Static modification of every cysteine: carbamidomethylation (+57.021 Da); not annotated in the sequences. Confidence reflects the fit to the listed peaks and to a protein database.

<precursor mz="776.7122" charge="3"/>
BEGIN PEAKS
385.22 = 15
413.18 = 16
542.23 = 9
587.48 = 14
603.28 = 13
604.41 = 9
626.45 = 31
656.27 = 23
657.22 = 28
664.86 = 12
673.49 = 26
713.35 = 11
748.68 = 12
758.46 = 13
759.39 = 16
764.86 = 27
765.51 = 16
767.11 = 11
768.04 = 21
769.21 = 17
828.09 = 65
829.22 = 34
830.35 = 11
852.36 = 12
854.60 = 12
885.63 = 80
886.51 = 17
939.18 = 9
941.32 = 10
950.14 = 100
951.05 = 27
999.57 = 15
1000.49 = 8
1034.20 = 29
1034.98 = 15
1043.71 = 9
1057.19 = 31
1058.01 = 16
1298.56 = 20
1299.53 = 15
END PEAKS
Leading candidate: QSDVEDLPVGDSEKPEYPVPK - fairly high
Share of listed intensity explained: 55%; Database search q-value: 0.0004
Labelled peaks:
mz,ion
950.14,y_17(2+)
885.63,y_16(2+)
828.09,y_15(2+)
1057.19,y_19(2+)
1034.20,b_19-H2O(2+)
657.22,b_6-NH3
673.49,y_12(2+)
656.27,b_6-H2O
759.39,a_7
413.18,b_4-NH3
999.57,y_18(2+)
587.48,y_10(2+)
603.28,y_5
854.60,b_16-H2O(2+)
542.23,b_5-NH3

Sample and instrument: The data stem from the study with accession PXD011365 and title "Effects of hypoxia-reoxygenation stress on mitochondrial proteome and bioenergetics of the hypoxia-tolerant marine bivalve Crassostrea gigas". The sample was taken from Magallana gigas. Sample details: material: gill mitochondria; extract: phosphoprotein-enriched mitochondrial proteins. Protease used: trypsin. The fragment scans are low resolution (about ±0.5 m/z).